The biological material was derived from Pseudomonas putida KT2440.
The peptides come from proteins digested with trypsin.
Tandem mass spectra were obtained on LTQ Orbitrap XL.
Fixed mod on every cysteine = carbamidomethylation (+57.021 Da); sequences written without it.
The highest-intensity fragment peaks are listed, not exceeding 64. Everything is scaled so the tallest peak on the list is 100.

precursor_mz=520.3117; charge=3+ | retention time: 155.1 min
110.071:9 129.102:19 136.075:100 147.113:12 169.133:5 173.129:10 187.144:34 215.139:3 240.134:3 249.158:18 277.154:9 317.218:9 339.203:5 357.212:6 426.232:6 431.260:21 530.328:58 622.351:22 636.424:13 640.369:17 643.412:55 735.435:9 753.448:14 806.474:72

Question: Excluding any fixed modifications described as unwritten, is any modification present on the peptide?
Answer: No, there is none to report.

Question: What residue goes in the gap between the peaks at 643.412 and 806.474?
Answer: Measured gap 163.062 versus residue mass 163.063: a match to tyrosine (Y).

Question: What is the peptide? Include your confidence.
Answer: EKVPVSIYLVNGIK [99%]

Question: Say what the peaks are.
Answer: {"y_1-H2O": 129.102, "Y immonium": 136.075, "y_1": 147.113, "b_2-H2O": 240.134, "internal IY-CO": 249.158, "internal IY": 277.154, "y_3": 317.218, "b_3-H2O": 339.203, "b_3": 357.212, "y_4": 431.260, "y_5": 530.328, "b_6-H2O": 622.351, "b_6": 640.369, "y_6": 643.412, "b_7-H2O": 735.435, "b_7": 753.448, "y_7": 806.474}

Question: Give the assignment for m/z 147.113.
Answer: That peak, m/z 147.113, is y_1: the last residue (K), charge 1+.

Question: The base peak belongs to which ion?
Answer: The m/z 136.075 peak is Y immonium, meaning the immonium ion of tyrosine.